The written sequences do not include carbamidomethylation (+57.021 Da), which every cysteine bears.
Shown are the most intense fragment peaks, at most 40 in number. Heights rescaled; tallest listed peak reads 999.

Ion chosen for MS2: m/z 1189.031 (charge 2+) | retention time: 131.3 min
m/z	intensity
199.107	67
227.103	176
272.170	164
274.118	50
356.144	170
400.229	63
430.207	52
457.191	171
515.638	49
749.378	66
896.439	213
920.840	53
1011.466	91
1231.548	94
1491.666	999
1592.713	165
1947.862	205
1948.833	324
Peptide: GVWSPEETPYGYDFWYQPR, 0.99
PTMs: none; Molecular formula: C114H145N25O32; Calculated mass: 2376.0487 Da; Intensity explained: 87%; Backbone bonds with an ion: 9 of 18; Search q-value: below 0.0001
Interpreted peaks: 272.170: y2 | 400.229: y3 | 749.378: y5 | 896.439: y6 | 1011.466: y7 | 1231.548: y9 | 1491.666: y11 | 1592.713: y12 | 1947.862: y15 | 430.207: b4 | 199.107: internal TP | 227.103: internal PE | 274.118: internal WS | 356.144: internal PEE | 457.191: internal PEET

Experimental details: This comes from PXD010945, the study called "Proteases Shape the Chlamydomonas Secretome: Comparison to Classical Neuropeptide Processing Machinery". Sample from Chlamydomonas reinhardtii. Recorded for this sample: material: soluble secretome of mating gametes; extract: SDS-PAGE gel slice, tryptic digest. Protein digestion was performed with trypsin. The mass spectrometer was Orbitrap Fusion.